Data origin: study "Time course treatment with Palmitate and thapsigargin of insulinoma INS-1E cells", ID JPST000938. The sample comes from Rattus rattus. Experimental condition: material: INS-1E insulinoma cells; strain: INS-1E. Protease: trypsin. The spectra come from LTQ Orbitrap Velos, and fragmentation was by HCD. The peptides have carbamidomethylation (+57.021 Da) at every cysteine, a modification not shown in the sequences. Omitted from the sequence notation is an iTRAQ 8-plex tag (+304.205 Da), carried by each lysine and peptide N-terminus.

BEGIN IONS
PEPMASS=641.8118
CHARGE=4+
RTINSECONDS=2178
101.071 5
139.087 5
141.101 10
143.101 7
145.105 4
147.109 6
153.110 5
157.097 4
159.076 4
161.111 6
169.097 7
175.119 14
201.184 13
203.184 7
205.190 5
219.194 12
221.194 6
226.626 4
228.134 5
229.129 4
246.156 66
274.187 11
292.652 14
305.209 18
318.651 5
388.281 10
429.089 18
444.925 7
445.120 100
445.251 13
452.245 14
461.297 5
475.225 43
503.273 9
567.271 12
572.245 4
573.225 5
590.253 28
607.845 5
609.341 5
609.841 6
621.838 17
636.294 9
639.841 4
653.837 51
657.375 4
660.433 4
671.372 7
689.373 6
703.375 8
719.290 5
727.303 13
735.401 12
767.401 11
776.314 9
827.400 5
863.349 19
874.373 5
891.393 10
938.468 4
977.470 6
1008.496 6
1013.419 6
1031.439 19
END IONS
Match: M[Oxidation]DCFKVQPASGEN[Deamidated]GGDAR
Estimated probability: 0.99
Modified residues: oxidation on M1 and deamidation on N13
Molecular formula: C92[13C]14H170N30[15N]2O37S2
Precursor error: -2.9 ppm
Explained intensity: 51%
Cleavages seen: 14 of 17
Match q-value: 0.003
Protein match: Oxysterol-binding protein (Osbp, D4A9D8)
Protein positions: 648-665
Order not shown by the fragments: P8-A9, G14-D16
Annotated peaks:
175.119  y1+
246.156  y2+
475.225  y5+
590.253  y6+
719.290  y7+
776.314  y8+
863.349  y9+
1031.439  y11+
452.245  b1+
567.271  b2+
727.303  b3+
874.373  b4+
653.837  b5++
703.375  b6++
767.401  b7++
229.129  y2-NH3+
572.245  y6-H2O+
573.225  y6-NH3+
1013.419  y11-H2O+
503.273  b2-CH4SO+
141.101  internal-PA-CO
159.076  internal-AS
169.097  internal-PA
228.134  internal-VQ
660.433  internal-KVQ
101.071  immonium Q
305.209  tag ion